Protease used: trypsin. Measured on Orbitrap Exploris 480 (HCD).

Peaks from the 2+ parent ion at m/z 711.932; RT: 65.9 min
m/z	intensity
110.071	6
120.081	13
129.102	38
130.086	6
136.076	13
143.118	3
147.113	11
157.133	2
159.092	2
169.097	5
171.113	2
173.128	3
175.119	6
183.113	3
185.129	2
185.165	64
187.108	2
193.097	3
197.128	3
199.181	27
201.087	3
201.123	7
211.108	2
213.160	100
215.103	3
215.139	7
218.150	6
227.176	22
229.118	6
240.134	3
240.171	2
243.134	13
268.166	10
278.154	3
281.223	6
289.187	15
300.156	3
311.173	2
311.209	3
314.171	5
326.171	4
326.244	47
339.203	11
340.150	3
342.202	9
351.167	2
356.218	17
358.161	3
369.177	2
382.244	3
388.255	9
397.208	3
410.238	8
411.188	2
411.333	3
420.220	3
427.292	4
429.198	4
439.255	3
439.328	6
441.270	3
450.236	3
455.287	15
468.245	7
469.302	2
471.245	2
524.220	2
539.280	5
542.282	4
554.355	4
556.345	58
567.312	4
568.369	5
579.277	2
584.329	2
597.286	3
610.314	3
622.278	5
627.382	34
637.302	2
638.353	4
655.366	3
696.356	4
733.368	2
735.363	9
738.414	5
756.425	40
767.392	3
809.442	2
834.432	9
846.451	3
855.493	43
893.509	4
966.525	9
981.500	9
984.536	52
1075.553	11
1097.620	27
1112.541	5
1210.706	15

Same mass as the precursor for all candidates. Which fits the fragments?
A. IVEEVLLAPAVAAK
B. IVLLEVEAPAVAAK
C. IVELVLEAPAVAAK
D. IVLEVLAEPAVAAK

The answer is B. Compare the matched b and y ions: 10 for A, 15 for B, 12 for C and 12 for D.

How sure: 99%
Assigned peaks:
m/z 129.102: y_1-H2O
m/z 130.086: y_1-NH3
m/z 143.118: internal AV-CO
m/z 147.113: y_1
m/z 169.097: internal AP
m/z 171.113: internal AV
m/z 185.165: a_2
m/z 199.181: internal LL-CO
m/z 201.087: internal EA
m/z 201.123: y_2-NH3
m/z 211.108: internal EV-H2O
m/z 213.160: b_2
m/z 215.139: internal LE-CO
m/z 218.150: y_2
m/z 227.176: internal LL
m/z 229.118: internal EV
m/z 240.134: internal APA
m/z 243.134: internal LE
m/z 268.166: internal PAV
m/z 289.187: y_3
m/z 300.156: internal VEA
m/z 326.244: b_3
m/z 339.203: internal APAV
m/z 340.150: internal EVE-H2O
m/z 342.202: internal LEV
m/z 356.218: internal LLE
m/z 358.161: internal EVE
m/z 369.177: internal EAPA
m/z 388.255: y_4
m/z 397.208: internal VEAP
m/z 410.238: internal PAVAA
m/z 411.333: a_4
m/z 429.198: internal EVEA
m/z 439.328: b_4
m/z 455.287: internal VLLE
m/z 471.245: internal LEVE
m/z 556.345: y_6
m/z 568.369: b_5
m/z 627.382: y_7
m/z 738.414: y_8-H2O
m/z 756.425: y_8
m/z 855.493: y_9
m/z 966.525: y_10-H2O
m/z 984.536: y_10
m/z 1097.620: y_11
m/z 1210.706: y_12